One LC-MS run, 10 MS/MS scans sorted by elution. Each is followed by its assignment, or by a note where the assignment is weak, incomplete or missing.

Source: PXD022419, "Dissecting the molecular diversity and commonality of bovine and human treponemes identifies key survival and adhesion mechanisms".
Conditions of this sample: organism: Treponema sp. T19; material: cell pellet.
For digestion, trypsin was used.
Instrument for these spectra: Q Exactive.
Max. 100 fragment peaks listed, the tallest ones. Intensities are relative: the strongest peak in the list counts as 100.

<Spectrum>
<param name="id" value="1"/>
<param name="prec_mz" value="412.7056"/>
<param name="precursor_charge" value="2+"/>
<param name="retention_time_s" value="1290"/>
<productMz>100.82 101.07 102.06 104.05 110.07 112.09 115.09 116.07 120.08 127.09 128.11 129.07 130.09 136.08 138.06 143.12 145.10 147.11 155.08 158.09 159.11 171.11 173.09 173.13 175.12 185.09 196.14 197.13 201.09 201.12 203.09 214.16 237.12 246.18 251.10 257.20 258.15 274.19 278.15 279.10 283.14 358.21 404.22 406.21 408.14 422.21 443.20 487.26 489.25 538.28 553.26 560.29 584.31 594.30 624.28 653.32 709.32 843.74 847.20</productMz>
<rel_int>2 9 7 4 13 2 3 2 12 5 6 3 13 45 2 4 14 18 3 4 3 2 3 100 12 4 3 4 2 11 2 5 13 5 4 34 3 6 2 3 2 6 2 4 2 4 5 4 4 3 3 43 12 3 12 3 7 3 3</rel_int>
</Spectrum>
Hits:
1. SIAM[Oxidation]AGMK, 0.65
2. another sequence or form, 0.35
Precursor neutral mass: 823.397 Da
Matched peaks:
| m/z | ion |
|---|---|
| 104.05 | immonium M |
| 130.09 | y1-NH3 |
| 147.11 | y1 |
| 173.13 | a2 |
| 201.12 | b2 |
| 278.15 | y2 |
| 406.21 | y4 |
| 489.25 | y5-CH4SO |
| 553.26 | y5 |
| 560.29 | y6-CH4SO |
| 624.28 | y6 |

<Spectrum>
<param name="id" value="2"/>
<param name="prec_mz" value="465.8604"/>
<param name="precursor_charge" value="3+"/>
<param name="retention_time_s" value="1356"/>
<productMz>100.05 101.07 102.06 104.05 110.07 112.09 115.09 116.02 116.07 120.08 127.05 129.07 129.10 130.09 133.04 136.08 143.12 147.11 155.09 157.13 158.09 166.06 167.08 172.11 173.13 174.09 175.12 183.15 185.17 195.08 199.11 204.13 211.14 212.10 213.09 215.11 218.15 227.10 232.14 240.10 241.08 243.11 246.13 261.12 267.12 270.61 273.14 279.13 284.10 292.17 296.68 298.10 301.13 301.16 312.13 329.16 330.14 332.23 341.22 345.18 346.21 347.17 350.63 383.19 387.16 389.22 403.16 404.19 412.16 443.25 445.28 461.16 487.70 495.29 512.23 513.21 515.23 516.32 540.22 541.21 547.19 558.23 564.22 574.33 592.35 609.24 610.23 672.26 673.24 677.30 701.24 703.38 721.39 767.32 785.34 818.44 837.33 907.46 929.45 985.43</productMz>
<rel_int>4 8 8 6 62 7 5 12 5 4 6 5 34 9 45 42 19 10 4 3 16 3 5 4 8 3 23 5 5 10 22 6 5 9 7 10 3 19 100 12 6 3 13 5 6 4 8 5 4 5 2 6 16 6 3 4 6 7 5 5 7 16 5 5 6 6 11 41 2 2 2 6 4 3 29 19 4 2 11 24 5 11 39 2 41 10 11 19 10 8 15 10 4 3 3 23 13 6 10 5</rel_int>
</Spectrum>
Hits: no peptide assigned
Precursor neutral mass: 1394.559 Da
A peptide near this m/z would explain some peaks: LPEPYKGK/2 at m/z 466.27, with y1 147.11, y2 204.13, b2 211.14, y3 332.23, y4 495.29, y5 592.35, y6 721.39, y7 818.44

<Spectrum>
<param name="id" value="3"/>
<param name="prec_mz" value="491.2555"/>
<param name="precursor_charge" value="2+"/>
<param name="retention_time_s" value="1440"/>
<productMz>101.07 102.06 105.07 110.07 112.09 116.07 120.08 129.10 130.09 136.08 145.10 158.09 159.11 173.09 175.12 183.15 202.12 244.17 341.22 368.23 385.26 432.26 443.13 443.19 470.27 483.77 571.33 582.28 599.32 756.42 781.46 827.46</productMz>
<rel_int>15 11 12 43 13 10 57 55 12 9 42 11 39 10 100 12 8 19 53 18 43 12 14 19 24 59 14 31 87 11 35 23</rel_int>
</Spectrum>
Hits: unassigned
Precursor neutral mass: 980.496 Da

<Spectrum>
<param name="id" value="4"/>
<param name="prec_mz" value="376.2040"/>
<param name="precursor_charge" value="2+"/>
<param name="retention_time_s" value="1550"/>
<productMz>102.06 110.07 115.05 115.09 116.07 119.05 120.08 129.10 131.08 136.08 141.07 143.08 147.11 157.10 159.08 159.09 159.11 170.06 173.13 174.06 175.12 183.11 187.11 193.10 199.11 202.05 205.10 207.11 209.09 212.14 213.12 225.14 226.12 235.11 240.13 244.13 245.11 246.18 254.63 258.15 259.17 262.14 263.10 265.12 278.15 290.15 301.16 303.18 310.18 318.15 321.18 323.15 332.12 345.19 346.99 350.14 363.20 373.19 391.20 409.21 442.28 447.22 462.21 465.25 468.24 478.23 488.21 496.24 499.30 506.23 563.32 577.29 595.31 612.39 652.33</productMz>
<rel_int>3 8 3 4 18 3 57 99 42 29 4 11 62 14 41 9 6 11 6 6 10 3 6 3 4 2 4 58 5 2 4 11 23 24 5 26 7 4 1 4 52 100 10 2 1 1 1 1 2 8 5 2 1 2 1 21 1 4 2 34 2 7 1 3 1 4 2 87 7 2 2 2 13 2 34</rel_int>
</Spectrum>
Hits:
1. GVSFDVK, 0.60
2. another sequence or form, 0.40
Precursor neutral mass: 750.393 Da
Matched peaks:
| m/z | ion |
|---|---|
| 120.08 | immonium F |
| 129.10 | a2 |
| 147.11 | y1 |
| 157.10 | b2 |
| 226.12 | b3-H2O |
| 244.13 | b3 |
| 246.18 | y2 |
| 332.12 | int. SFD-H2O |
| 350.14 | int. SFD |
| 363.20 | a4 |
| 373.19 | b4-H2O |
| 391.20 | b4 |
| 478.23 | a5 |
| 488.21 | b5-H2O |
| 506.23 | b5 |
| 577.29 | y5-H2O |
| 595.31 | y5 |

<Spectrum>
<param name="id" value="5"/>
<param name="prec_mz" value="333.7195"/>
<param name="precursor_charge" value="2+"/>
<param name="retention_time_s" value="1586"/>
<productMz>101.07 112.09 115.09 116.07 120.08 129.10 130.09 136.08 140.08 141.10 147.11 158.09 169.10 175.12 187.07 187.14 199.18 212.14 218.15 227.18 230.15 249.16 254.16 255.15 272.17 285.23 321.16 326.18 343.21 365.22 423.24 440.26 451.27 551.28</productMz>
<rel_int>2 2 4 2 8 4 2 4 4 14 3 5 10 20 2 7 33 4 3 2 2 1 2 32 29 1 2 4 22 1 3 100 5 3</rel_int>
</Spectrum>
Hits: no peptide assigned
Precursor neutral mass: 665.424 Da

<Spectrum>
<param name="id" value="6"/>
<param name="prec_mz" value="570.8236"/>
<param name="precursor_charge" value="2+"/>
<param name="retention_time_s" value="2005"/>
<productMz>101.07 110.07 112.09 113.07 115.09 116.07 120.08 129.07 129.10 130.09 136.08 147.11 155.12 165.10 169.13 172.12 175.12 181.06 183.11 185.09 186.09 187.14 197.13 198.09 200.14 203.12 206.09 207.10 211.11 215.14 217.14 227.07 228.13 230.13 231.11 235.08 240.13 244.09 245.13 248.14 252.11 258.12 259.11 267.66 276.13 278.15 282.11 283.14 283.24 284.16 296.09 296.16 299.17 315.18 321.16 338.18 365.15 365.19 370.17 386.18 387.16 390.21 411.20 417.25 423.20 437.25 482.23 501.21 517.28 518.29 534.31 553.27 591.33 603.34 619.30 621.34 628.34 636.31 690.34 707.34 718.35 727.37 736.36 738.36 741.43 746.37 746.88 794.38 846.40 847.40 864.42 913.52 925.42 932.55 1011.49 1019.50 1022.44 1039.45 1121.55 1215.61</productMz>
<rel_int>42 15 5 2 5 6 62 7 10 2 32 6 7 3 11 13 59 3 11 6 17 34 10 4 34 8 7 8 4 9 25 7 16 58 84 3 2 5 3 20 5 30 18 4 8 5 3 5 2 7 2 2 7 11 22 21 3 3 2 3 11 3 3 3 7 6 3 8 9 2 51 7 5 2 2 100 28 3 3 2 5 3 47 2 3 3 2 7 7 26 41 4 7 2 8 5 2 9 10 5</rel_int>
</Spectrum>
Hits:
1. NLATLPNAQAK, 0.60
2. another sequence or form, 0.40
Precursor neutral mass: 1139.633 Da
Matched peaks:
| m/z | ion |
|---|---|
| 129.10 | y1-H2O |
| 130.09 | y1-NH3 |
| 147.11 | y1 |
| 200.14 | a2 |
| 211.11 | b2-NH3 |
| 228.13 | b2 |
| 299.17 | b3 |
| 417.25 | y4 |
| 628.34 | y6 |
| 741.43 | y7 |
| 913.52 | y9 |
Probable second peptide in the scan: QFQDSPVYR/2 at m/z 570.28, with y1 175.12, b2 276.13, y2 338.18, y3 437.25, y4 534.31, y5 621.34, y6 736.36, y7 864.42, y8 1011.49

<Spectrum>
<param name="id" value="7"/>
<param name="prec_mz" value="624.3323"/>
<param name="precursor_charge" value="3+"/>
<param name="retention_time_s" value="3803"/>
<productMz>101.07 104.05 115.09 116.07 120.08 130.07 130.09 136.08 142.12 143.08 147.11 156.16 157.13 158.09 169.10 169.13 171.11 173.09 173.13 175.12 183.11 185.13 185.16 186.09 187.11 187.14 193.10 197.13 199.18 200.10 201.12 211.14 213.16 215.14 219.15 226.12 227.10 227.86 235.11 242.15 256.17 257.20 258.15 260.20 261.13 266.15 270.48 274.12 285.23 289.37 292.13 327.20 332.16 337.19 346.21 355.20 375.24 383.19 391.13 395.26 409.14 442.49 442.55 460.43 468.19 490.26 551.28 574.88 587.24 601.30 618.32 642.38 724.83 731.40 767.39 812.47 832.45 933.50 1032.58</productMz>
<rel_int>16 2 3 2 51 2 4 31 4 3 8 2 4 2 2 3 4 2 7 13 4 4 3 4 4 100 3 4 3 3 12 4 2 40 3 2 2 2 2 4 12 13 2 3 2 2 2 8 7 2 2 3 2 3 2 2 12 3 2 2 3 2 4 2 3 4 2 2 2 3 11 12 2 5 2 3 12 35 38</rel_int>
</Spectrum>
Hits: unidentified
Precursor neutral mass: 1869.975 Da

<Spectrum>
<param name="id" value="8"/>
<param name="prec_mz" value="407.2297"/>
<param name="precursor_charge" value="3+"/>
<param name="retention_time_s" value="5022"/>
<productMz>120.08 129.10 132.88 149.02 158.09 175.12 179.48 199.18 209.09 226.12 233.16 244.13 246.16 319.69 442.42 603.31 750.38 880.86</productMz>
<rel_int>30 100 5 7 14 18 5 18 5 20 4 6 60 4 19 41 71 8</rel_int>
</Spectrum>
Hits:
1. KDEILFIDAR, 0.80
2. another sequence or form, 0.20
Precursor neutral mass: 1218.667 Da
Matched peaks:
| m/z | ion |
|---|---|
| 120.08 | immonium F |
| 158.09 | y1-NH3 |
| 175.12 | y1 |
| 226.12 | b2-H2O |
| 244.13 | b2 |
| 246.16 | y2 |

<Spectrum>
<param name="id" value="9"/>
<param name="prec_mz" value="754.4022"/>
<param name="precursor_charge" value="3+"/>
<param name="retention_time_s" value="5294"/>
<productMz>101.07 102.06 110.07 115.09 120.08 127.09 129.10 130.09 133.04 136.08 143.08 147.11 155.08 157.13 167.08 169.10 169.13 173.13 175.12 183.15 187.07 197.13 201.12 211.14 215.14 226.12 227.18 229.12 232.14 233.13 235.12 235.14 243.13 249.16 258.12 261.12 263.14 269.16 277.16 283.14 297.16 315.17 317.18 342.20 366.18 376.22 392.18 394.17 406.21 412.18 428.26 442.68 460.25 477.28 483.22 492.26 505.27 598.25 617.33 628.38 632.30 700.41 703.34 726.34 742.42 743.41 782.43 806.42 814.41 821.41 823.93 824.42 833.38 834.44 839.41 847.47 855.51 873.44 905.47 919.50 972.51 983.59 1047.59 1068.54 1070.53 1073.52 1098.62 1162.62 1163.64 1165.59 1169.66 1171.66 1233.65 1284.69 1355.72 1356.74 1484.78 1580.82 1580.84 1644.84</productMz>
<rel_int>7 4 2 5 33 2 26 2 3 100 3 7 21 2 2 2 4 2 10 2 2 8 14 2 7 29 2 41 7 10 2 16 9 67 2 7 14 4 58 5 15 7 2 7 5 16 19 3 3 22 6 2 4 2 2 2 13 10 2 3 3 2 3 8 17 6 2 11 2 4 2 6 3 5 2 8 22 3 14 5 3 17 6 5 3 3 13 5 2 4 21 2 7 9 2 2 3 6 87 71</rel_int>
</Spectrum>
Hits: none found
Precursor neutral mass: 2260.185 Da
A peptide near this m/z would explain some peaks: IYVEIPGAADADKINSIIM[Oxidation]GR/3 at m/z 754.73, with y1 175.12, y2 232.14, b2 277.16, b3 376.22, y4 492.26, b4 505.27, y7 806.42, y9 1047.59, y10 1162.62, y11 1233.65, y16 1644.84

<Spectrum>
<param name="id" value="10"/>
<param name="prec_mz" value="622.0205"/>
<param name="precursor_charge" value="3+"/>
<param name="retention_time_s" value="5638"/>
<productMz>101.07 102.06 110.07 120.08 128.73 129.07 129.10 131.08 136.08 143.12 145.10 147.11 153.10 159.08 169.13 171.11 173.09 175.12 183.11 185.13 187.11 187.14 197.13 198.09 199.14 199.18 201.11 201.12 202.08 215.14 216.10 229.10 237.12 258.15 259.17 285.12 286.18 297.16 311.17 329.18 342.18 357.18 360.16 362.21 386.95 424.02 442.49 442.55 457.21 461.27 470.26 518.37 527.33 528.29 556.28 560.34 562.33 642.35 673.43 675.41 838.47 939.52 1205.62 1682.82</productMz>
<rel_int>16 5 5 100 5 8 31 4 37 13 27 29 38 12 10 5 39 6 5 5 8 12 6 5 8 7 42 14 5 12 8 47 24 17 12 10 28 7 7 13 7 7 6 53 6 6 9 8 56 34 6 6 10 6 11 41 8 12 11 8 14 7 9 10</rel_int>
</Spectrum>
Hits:
1. TALLGADIAVTYLSNTLK, 0.98
Precursor error: +2.3 ppm
Precursor neutral mass: 1863.040 Da
Residues the ladder does not order: T1-A2, L4-A6, I8-V10, S14-L17
Matched peaks:
| m/z | ion |
|---|---|
| 129.10 | y1-H2O |
| 136.08 | immonium Y |
| 145.10 | a2 |
| 147.11 | y1 |
| 173.09 | b2 |
| 286.18 | b3 |
| 311.17 | int. NTL-H2O |
| 329.18 | int. NTL |
| 357.18 | int. LGAD |
| 470.26 | y8(2+) |
| 527.33 | b6 |
| 562.33 | y5 |
| 642.35 | b7 |
| 675.41 | y6 |
| 838.47 | y7 |
| 939.52 | y8 |